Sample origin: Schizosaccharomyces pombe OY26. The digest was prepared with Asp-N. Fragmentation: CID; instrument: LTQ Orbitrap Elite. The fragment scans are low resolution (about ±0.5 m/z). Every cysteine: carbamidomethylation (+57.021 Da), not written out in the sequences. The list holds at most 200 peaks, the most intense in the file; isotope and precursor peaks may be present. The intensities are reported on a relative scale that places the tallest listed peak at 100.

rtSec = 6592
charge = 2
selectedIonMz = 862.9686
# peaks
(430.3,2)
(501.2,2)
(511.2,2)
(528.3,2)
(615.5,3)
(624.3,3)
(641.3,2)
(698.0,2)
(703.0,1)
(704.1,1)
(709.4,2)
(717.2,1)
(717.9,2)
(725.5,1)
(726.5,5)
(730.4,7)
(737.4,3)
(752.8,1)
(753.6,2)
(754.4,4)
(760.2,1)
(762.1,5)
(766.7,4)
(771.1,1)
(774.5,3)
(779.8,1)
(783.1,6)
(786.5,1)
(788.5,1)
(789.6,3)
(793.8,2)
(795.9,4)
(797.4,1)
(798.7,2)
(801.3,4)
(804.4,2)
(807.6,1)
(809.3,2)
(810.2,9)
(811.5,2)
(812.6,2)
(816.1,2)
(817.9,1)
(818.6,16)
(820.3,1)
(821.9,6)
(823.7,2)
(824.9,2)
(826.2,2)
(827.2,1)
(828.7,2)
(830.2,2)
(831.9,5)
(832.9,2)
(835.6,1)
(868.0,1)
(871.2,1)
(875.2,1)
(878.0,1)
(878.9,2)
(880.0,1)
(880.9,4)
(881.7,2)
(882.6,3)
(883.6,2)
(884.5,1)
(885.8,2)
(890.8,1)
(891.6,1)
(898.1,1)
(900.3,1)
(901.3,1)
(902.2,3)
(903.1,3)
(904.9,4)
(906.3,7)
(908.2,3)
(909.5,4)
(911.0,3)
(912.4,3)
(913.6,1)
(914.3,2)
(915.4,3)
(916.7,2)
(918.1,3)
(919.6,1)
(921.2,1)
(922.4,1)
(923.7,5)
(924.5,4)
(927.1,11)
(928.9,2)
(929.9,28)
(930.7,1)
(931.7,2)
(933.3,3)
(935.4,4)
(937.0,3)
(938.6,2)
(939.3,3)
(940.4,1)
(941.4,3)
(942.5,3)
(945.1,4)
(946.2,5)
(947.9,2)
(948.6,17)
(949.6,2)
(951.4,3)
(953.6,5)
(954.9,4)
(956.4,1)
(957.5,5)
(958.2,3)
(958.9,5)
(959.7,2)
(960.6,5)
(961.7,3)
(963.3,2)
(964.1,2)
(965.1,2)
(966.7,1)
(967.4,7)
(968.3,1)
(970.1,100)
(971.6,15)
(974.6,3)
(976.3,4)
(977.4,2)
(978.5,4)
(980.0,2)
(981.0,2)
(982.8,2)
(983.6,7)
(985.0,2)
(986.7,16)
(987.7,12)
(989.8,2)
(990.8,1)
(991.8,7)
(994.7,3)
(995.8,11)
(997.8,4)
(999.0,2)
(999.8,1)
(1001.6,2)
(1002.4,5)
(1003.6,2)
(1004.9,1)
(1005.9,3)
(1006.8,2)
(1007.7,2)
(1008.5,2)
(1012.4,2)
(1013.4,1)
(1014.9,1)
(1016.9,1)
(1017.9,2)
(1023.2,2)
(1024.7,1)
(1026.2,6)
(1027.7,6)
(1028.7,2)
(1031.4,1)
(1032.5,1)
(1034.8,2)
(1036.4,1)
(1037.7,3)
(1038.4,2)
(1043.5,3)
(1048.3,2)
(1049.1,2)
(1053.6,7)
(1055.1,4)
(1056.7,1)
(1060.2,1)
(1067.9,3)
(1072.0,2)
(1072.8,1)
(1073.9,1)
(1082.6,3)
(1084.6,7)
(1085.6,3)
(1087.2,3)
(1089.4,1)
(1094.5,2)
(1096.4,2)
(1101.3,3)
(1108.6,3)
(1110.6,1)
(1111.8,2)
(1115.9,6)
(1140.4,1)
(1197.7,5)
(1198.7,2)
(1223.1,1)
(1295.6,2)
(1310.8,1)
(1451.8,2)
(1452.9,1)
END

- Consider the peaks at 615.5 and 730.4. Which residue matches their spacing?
  Gap: 114.9 | Match: aspartate (D) | Residue mass: 115.0

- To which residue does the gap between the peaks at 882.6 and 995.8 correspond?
  The gap comes to 113.2. The residue that fits is leucine or isoleucine (L/I), residue mass 113.1.

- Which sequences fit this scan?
  DNANILLQIDNARLAA (0.99)

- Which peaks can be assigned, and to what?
  818.6: b15 2+, 971.6: y9, 995.8: b9, 730.4: y7, 1084.6: y10, 953.6: y9-H2O, 1197.7: y11, 754.4: b7, 615.5: y6, 737.4: b7-NH3, 882.6: b8, 624.3: b6-NH3, 1085.6: y10 13C, 1295.6: b12, 641.3: b6, 1451.8: b13, 528.3: b5, 511.2: b5-NH3, 501.2: y5, 883.6: b8 13C, 1198.7: y11 13C, 1452.9: b13 13C

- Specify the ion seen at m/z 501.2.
  You are looking at y5 at m/z 501.2, which corresponds to the last 5 residues (ARLAA), charge 1+.

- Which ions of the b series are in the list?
  b5, b6, b7, b8, b9, b12, b13 and b15.

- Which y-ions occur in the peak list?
  y5, y6, y7, y9, y10 and y11.